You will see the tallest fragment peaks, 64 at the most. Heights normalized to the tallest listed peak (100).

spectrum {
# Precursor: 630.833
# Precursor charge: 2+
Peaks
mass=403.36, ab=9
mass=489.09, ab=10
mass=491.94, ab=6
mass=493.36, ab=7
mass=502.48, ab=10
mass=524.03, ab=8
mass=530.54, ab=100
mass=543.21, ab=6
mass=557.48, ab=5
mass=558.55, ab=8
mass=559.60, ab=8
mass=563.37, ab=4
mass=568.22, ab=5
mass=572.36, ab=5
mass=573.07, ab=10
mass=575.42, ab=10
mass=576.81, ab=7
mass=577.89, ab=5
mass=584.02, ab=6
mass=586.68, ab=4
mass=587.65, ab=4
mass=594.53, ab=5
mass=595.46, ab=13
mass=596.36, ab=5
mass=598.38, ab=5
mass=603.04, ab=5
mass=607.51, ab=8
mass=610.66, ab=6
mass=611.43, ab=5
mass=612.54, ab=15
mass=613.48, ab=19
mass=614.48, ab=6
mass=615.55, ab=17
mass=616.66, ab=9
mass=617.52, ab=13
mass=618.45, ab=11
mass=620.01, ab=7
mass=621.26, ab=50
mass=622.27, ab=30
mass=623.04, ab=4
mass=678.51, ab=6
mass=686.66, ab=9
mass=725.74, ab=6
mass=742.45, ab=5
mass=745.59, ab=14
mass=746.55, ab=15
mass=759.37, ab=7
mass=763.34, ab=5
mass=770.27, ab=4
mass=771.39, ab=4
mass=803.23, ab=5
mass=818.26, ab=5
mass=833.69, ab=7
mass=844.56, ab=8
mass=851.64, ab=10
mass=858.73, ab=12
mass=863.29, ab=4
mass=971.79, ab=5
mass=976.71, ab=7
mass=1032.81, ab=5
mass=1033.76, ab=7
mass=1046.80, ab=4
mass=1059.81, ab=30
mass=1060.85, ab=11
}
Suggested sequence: SNPEFALVLDR - 0.99
PTMs: none
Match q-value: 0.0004
Order not fixed by the main ion series: S1-N2, P3-E4, D10-R11
Peak identities: y9++ (530.54) | y9 (1059.81) | y5 (615.55) | b8 (858.73) | y9 M+1 (1060.85) | y4 (502.48) | b5 (575.42) | y6 (686.66) | y3 (403.36) | y7 (833.69) | b7-NH3 (742.45) | b5-H2O (557.48) | b9 (971.79)

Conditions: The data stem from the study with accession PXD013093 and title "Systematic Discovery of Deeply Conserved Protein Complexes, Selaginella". Source organism: Selaginella moellendorffii. Experimental condition: run type: fraction series; material: green tissue; extract: native protein extract, size exclusion chromatography; fraction: SEC fraction 05. Peptides were generated by digestion with trypsin. Mass spectrometer: Orbitrap Fusion Lumos. Fragment m/z values are accurate only to about 0.5.